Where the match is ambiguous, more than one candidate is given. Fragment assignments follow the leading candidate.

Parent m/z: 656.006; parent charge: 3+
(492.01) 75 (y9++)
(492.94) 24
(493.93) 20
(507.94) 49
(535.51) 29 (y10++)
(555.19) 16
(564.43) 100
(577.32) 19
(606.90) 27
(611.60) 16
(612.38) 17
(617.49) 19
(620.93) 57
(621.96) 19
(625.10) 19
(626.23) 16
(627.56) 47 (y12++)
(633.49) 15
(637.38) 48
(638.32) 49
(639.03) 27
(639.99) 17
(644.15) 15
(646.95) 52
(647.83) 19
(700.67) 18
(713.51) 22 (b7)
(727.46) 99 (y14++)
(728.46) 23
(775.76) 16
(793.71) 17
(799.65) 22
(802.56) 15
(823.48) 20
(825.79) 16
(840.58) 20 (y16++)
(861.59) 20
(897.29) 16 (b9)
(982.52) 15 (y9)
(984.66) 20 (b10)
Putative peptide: ASQEPSIALSPPAGLADWR
Confidence: 0.90
Mods: none; Calculated mass: 1964.9956 Da; Share of listed intensity explained: 29%; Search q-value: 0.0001; Protein: Acyl-coenzyme A diphosphatase NUDT19 (Nudt19, Q6AYD9); Protein's organism: Rattus norvegicus; Precursor neutral mass: 1964.996 Da

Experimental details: The origin of the sample is Rattus norvegicus. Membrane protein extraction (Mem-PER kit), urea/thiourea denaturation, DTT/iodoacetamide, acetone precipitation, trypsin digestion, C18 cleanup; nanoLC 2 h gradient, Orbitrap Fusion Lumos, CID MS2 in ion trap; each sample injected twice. Sample conditions: material: neonatal rat cardiomyocytes, membrane protein fraction. The sample was digested using trypsin. MS instrument: Orbitrap Fusion Lumos. Fragment m/z values are accurate only to about 0.5.